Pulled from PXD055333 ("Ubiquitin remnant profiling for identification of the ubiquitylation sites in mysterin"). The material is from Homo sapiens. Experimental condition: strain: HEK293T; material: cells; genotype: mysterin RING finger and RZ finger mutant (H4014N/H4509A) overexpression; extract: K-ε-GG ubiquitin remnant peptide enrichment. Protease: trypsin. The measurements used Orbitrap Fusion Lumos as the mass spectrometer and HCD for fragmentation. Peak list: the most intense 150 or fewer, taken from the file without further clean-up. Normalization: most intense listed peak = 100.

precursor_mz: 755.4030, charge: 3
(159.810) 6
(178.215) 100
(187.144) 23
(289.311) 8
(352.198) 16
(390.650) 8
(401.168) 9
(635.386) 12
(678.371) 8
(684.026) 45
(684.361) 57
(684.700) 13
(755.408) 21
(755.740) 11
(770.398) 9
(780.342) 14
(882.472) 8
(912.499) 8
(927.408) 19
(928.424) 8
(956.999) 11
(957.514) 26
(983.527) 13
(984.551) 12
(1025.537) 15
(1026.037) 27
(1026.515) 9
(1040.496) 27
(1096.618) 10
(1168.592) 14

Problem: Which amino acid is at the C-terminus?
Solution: K = lysine.

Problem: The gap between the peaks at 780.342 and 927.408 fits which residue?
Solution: The observed gap, 147.066, agrees with the residue mass of phenylalanine (F), 147.068.

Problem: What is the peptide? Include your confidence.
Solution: TIHGLIYNALKLFMEMNQK
Conf.: confident, 99%
Other possibilities: none close

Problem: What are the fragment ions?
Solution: 684.361 -> y(17)^3+ isotope; 684.026 -> y(17)^3+; 1026.037 -> y(17)^2+ isotope; 1040.496 -> y(8); 187.144 -> a(2); 755.408 -> p^3+; 927.408 -> y(7); 352.198 -> b(3); 1025.537 -> y(17)^2+; 780.342 -> y(6); 1168.592 -> y(9); 983.527 -> b(9); 684.700 -> y(17)^3+ 2nd isotope; 635.386 -> b(6); 755.740 -> p^3+ isotope; 956.999 -> y(16)^2+; 1096.618 -> b(10); 912.499 -> b(8)